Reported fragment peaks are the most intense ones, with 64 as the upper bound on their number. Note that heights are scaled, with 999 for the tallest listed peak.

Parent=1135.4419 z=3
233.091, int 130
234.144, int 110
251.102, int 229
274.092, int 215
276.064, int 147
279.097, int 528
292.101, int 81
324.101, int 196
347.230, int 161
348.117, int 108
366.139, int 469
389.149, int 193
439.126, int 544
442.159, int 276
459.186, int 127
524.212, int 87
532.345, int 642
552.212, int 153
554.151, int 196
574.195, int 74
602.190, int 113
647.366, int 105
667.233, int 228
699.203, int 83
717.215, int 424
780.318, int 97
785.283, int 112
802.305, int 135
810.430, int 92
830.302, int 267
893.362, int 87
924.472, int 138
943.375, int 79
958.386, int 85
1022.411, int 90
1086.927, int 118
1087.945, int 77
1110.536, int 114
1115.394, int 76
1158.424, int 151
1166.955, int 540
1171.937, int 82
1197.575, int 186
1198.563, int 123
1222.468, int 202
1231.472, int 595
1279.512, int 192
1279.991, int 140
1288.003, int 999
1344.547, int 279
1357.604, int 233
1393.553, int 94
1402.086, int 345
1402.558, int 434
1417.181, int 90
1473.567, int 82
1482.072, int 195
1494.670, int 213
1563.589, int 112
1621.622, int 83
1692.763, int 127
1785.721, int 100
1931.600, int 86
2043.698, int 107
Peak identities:
234.144  y2
251.102  a2
276.064  int C[Carbamidomethyl]D
279.097  b2
324.101  int YC[Carbamidomethyl]
347.230  y3
389.149  int C[Carbamidomethyl]DI
439.126  int DYC[Carbamidomethyl]
442.159  b3
532.345  y5
552.212  int YC[Carbamidomethyl]DI
554.151  int DYC[Carbamidomethyl]D
574.195  a4
602.190  b4
647.366  y6
699.203  b5-H2O
717.215  b5
802.305  a6
810.430  y7
830.302  b6
893.362  y15^2+
924.472  y8
943.375  b7
1022.411  y17^2+
1086.927  y18^2+
1110.536  y10
1158.424  y19-NH3^2+
1166.955  y19^2+
1197.575  y11
1222.468  y20-H2O^2+
1231.472  y20^2+
1279.512  y21-NH3^2+
1288.003  y21^2+
1344.547  y22^2+
1357.604  y12
1393.553  y23-NH3^2+
1402.086  y23^2+
1473.567  y24-NH3^2+
1482.072  y24^2+
1494.670  y13
1563.589  y25^2+
1785.721  y15
Best candidate: YDYC[Carbamidomethyl]DILEC[Carbamidomethyl]EEEC[Carbamidomethyl]MHC[Carbamidomethyl]SGENYDGKISK
Match confidence: confident, 99%
Calculated monoisotopic mass: 3403.3084 Da; Explained intensity: 76%; Cleavages seen: 20 of 26; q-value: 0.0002; Protein match: Plasminogen (PLG, P00747); Protein's organism: Homo sapiens; Stretches of unproven order: Y1-D2, C13-M14, G18-E19, G23-K24, S26-K27

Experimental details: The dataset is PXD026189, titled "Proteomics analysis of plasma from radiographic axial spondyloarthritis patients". In terms of species, the sample is from Homo sapiens. Sample conditions: material: depleted plasma; time: baseline; treatment: none (pre-treatment); clinical group: axial spondyloarthritis, responder. The peptides come from proteins digested with trypsin. MS instrument: Q Exactive HF.